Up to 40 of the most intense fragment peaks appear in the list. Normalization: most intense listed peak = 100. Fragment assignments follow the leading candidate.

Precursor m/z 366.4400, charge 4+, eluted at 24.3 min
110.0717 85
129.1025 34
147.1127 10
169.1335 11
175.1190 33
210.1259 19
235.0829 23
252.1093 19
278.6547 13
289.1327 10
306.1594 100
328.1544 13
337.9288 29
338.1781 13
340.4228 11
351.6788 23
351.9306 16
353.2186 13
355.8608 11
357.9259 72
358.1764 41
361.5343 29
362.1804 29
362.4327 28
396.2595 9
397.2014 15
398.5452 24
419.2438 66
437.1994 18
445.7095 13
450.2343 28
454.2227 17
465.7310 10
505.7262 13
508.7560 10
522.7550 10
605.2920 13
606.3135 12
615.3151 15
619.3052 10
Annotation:
y1+: 175.1190
y2+: 306.1594
y3+: 419.2438
y3++: 210.1259
y4++: 278.6547
y8+++: 361.5343
y9++: 606.3135
y10+++: 450.2343
y10++++: 337.9288
b2+: 252.1093
b7++: 454.2227
b8++: 522.7550
y2-NH3+: 289.1327
b2-NH3+: 235.0829
b7-NH3++: 445.7095
precursor-NH3++++: 362.1804
imm. H: 110.0717
y10++++ iso1: 338.1781
precursor-NH3++++ iso1: 362.4327
Putative peptide: NHEQRLEHIMR
Confidence: 99%
Alternative assignments: none
Modified residues: none; Calculated mass: 1461.7259 Da; Share of listed intensity explained: 60%; Cleavages seen: 7 of 10; From protein: Chromosome transmission fidelity protein 18 homolog (CHTF18, Q8WVB6); Location: 894-904; Protein's organism: Homo sapiens

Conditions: Species sampled: Homo sapiens. The digest was prepared with trypsin. MS2 fragmentation method: HCD.